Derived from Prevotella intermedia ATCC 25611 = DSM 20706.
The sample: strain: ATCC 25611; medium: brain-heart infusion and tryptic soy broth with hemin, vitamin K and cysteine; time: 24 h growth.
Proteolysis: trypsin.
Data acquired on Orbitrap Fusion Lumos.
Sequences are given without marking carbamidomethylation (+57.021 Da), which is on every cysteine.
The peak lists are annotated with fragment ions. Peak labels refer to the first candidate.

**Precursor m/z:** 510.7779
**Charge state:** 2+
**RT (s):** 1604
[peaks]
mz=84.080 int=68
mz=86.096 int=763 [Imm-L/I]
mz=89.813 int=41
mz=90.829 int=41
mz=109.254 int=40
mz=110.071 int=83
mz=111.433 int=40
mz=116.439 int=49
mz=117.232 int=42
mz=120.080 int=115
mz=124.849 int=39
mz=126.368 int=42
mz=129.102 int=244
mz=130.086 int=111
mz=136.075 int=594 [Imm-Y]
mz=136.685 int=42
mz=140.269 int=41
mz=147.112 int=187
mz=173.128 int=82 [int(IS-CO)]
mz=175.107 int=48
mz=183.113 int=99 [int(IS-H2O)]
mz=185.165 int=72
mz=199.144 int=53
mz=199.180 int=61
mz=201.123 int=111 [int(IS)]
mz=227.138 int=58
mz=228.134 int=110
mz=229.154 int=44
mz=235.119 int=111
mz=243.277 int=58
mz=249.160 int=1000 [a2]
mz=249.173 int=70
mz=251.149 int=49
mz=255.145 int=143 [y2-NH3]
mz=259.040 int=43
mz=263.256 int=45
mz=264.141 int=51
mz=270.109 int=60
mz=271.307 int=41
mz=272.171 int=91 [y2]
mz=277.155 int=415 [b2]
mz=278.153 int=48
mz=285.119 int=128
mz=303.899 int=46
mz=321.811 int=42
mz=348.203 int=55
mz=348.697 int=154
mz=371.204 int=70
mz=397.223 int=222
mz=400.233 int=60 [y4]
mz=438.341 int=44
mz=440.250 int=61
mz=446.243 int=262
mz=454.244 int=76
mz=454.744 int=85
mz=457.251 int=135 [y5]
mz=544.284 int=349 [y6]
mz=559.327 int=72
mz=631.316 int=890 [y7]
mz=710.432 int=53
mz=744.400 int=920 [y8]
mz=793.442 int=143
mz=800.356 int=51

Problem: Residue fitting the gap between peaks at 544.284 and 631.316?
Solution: The spacing comes out at 87.032. That corresponds to serine (S), residue mass 87.032.

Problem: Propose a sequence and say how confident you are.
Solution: YIISSGGAPR
Conf.: 99%
Close rivals: nothing close

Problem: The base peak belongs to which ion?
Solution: The signal at m/z 249.160 corresponds to a2, namely the first 2 residues (YI), charge 1+, minus CO.

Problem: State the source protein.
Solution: Malate dehydrogenase (CTM58_06640, A0A2M8TV50), residues 77 to 86 (not unique: other genes encoding it, 3).

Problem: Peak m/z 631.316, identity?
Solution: At m/z 631.316 the ion is y7, which denotes the last 7 residues (SSGGAPR), charge 1+.

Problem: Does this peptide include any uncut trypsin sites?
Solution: None were missed.